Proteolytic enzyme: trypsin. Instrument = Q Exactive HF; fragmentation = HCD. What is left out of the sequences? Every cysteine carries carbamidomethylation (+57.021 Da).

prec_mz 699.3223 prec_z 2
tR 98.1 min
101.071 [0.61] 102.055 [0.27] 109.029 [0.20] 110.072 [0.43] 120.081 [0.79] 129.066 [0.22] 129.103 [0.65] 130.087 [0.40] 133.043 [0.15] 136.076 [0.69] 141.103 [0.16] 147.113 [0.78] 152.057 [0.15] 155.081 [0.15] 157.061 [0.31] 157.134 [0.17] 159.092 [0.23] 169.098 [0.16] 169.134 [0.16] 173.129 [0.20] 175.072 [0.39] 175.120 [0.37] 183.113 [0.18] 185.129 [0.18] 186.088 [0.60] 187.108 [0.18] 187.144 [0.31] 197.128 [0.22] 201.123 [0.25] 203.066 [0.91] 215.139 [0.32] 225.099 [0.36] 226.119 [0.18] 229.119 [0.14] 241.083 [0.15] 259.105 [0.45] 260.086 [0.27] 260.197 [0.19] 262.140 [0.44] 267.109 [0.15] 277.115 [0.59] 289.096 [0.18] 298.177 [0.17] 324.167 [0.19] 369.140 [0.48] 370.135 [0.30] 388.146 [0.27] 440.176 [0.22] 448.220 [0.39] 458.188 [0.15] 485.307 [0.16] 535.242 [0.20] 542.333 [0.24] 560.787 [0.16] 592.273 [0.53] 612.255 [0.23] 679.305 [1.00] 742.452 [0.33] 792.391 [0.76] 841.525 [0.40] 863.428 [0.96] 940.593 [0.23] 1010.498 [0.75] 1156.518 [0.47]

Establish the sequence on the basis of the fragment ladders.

Precursor record: m/z 699.3223 | charge 2+ | neutral mass 1396.630 Da.

Take water plus a proton (19.018) as the start and read the y series from the C-terminus:
y1 147.113: +128.095 = K
y2 262.140: +115.027 = D
y3 448.220: +186.080 = W
y5 592.273: +144.053 = a mass that would fit G + S
y6 679.305: +87.032 = S
y7 792.391: +113.086 = L/I
y8 863.428: +71.037 = A
y9 1010.498: +147.070 = F
Remaining mass between the last y ion and MH+: 387.14 = residues left unassigned

b ladder, read from the N-terminal end, beginning with a proton (1.007):
b2 203.066: +202.059 = a mass that would fit A + M, or D + S
b3 260.086: +57.020 = G
b4 388.146: +128.060 = Q

Reading, N- to C-terminus: [202.059]GQFALS[144.053]WDK (unresolved stretches are given as masses). Any L could be I.

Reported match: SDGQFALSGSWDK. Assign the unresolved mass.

The gap of 202.059 is SD, calculated 202.059.
The gap of 144.053 is GS, calculated 144.053.
The peptide's calculated mass is 1396.626 Da.

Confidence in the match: 99%
Peak identities: y1 at 147.113, y2 at 262.140, y3 at 448.220, y5 at 592.273, y6 at 679.305, y7 at 792.391, y8 at 863.428, y9 at 1010.498, b2 at 203.066, b3 at 260.086, b4 at 388.146, y1-H2O at 129.103, y1-NH3 at 130.087, b4-H2O at 370.135, a2 at 175.072, internal AL-CO at 157.134, internal LS-CO at 173.129, internal LS-H2O at 183.113, internal AL at 185.129, internal GQ at 186.088, internal LS at 201.123, immonium Q at 101.071, immonium F at 120.081, immonium W at 159.092